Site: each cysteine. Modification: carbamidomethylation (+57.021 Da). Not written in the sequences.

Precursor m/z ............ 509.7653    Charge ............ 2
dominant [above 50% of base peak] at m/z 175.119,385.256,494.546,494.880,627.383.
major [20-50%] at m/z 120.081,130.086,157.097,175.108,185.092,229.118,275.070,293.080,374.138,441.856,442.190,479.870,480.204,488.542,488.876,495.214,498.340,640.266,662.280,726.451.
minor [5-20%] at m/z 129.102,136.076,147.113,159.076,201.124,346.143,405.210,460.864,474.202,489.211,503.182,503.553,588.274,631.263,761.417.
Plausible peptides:
#1 EVEMEIIR, probability 0.85
#2 none of these, probability 0.15
Modifications: none
Calculated mass: 1017.5165 Da
Mass error: -0.4 ppm
Explained intensity: 9%
Backbone bonds with an ion: 3 of 7
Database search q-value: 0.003
Neutral mass: 1017.516 Da
What each peak is: 175.12 -> y1 | 201.12 -> a2 | 229.12 -> b2 | 489.21 -> b4

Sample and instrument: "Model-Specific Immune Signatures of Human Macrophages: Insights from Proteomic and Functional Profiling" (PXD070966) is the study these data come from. In terms of species, the sample is from Homo sapiens. Recorded for this sample: material: PBMC-derived macrophages; treatment: IFN-gamma; dose: 10 ng/mL; time: 48 h; medium: RPMI-1640 with 5% human serum and M-CSF. Enzyme: trypsin. Instrument used: Orbitrap Exploris 480. Fragmentation used: HCD.